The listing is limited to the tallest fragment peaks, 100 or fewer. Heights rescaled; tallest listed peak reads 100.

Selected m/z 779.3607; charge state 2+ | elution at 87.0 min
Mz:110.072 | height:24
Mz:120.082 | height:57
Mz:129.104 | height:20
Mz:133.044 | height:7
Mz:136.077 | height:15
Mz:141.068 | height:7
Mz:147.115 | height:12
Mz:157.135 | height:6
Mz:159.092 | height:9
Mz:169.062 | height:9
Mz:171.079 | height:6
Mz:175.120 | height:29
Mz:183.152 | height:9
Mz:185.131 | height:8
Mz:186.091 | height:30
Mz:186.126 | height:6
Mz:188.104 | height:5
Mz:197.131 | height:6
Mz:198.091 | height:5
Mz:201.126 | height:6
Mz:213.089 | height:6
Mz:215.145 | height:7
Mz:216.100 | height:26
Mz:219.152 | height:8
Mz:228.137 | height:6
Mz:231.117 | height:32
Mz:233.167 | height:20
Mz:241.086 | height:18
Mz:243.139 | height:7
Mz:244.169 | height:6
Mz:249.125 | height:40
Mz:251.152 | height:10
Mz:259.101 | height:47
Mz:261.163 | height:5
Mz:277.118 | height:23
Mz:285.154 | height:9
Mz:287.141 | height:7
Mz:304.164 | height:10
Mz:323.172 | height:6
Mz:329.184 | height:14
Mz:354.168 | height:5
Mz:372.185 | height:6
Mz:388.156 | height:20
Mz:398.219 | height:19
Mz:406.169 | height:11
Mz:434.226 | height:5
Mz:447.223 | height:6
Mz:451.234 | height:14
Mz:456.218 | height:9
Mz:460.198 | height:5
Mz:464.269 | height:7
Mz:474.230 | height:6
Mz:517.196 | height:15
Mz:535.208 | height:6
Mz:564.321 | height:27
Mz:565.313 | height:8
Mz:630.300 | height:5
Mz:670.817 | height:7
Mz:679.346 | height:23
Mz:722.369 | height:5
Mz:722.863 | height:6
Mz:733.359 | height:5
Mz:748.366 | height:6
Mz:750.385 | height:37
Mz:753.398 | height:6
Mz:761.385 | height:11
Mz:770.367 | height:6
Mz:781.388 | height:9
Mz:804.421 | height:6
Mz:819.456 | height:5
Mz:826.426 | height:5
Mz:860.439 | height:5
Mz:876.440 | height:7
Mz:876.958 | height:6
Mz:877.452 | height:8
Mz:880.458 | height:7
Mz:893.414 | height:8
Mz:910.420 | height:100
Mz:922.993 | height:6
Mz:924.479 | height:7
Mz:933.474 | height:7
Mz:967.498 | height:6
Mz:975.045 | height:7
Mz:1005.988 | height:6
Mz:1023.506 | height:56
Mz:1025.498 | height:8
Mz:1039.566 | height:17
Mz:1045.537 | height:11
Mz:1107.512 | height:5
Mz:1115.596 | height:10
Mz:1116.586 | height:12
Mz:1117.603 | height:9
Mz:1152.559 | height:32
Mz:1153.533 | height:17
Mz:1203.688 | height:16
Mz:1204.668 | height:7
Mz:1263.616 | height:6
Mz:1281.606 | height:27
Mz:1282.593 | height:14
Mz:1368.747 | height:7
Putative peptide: EFEELC[+57.0215]ADLFER (0.99)
Modifications: carbamidomethylation on C6; Precursor mass error: +16.1 ppm; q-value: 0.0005; From protein: Hypoxia up-regulated protein 1 (HYOU1, Q9Y4L1); Position in protein: 347-358; Protein's organism: Homo sapiens; Termini: one end was not made by the enzyme; Order not shown by the fragments: E1-F2
Peak labels:
* 175.120 = y1
* 304.164 = y2
* 451.234 = y3
* 564.321 = y4
* 679.346 = y5
* 750.385 = y6
* 910.420 = y7
* 1023.506 = y8
* 277.118 = b2
* 406.169 = b3
* 535.208 = b4
* 287.141 = y2-NH3
* 733.359 = y6-NH3
* 388.156 = b3-H2O
* 517.196 = b4-H2O
* 249.125 = a2
* 120.082 = imm(F)
* 133.044 = imm(C(cam))

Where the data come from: This sample is of Homo sapiens origin. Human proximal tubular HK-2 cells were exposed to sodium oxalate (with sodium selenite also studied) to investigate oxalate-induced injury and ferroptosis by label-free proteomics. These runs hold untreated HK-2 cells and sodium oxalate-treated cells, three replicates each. Experimental condition: strain: HK-2; material: cells. Protease: trypsin. Measured on Q Exactive (HCD).